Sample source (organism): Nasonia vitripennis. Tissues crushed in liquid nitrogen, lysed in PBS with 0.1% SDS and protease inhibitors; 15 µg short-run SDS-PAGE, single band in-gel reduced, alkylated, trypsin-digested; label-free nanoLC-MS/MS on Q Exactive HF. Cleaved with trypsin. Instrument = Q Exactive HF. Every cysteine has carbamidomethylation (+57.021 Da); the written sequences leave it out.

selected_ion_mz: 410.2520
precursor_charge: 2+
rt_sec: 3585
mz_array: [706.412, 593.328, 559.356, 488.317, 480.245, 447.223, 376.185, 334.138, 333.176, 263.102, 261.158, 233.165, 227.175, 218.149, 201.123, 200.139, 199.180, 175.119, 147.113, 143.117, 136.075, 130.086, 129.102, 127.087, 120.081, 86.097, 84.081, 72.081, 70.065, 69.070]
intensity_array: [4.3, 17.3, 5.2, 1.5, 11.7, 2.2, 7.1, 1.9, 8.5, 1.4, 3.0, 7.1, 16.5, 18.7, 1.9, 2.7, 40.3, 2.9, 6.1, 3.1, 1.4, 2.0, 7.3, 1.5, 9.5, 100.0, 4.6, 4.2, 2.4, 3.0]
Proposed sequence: ILIFDAK
Certainty: secure
Close rivals: nothing close
Modifications: none
Calculated monoisotopic mass: 818.4902 Da
Intensity explained: 92%
Identified fragments:
* 147.113 = y1
* 218.149 = y2
* 333.176 = y3
* 480.245 = y4
* 593.328 = y5
* 706.412 = y6
* 227.175 = b2
* 129.102 = y1-H2O
* 130.086 = y1-NH3
* 200.139 = y2-H2O
* 201.123 = y2-NH3
* 199.180 = a2
* 233.165 = internal IF-CO
* 261.158 = internal IF
* 263.102 = internal FD
* 334.138 = internal FDA
* 376.185 = internal IFD
* 447.223 = internal IFDA
* 84.081 = immonium K-NH3
* 86.097 = immonium L/I
* 120.081 = immonium F